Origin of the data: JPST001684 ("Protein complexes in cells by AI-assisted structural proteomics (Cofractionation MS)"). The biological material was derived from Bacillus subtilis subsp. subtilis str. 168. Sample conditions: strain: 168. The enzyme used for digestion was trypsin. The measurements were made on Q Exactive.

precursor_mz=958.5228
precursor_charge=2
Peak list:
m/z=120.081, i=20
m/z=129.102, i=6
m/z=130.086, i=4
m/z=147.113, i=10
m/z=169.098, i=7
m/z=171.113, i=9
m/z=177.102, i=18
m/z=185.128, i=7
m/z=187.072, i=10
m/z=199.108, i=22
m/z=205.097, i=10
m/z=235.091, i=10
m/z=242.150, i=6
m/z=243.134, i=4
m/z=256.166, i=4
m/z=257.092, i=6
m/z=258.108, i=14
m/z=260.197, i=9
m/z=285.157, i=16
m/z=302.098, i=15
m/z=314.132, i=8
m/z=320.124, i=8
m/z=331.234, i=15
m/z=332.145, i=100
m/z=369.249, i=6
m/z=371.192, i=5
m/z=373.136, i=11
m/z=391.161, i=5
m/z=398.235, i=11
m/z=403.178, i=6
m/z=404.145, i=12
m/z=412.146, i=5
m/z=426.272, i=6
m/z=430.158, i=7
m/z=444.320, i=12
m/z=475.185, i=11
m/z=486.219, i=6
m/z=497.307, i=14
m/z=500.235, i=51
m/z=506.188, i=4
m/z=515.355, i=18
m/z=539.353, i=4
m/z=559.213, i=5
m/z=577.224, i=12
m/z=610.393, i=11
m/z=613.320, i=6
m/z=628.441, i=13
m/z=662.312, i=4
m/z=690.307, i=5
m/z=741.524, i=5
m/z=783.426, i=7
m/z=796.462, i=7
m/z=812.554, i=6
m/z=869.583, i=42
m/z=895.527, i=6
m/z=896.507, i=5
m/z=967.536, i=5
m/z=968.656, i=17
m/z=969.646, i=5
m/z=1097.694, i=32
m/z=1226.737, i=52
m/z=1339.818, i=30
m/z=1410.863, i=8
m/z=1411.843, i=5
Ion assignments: none made
Hits: unidentified
Measured neutral mass: 1915.031 Da